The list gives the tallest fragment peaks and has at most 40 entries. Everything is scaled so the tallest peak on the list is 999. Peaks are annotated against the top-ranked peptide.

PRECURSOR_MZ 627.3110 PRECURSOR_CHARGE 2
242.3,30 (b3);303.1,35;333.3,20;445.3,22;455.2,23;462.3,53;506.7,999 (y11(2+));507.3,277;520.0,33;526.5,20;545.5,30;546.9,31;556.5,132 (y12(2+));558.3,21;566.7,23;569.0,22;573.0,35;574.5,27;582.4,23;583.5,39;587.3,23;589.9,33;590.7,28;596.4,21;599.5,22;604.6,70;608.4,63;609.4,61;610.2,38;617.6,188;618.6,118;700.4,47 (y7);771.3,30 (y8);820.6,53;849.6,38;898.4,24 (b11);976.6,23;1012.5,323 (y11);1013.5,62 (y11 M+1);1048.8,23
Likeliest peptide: AAVPSGASTGVHEA (99%)
Mods: none | Monoisotopic mass: 1252.6048 Da | Precursor mass error: +2.1 ppm | Backbone bonds with an ion: 5 of 13 | Protein match: phosphopyruvate hydratase (M408DRAFT_9009, A0A0C3B9L0) | Taxon: Serendipita vermifera | Residues whose order the peaks leave open: P4-G6, S8-V11, H12-A14

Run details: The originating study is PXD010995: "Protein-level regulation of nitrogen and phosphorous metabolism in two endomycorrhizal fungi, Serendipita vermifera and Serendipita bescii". The biological source of the sample is Serendipita vermifera MAFF 305830. Protein cleavage by trypsin. Fragment tolerance: 0.5 m/z.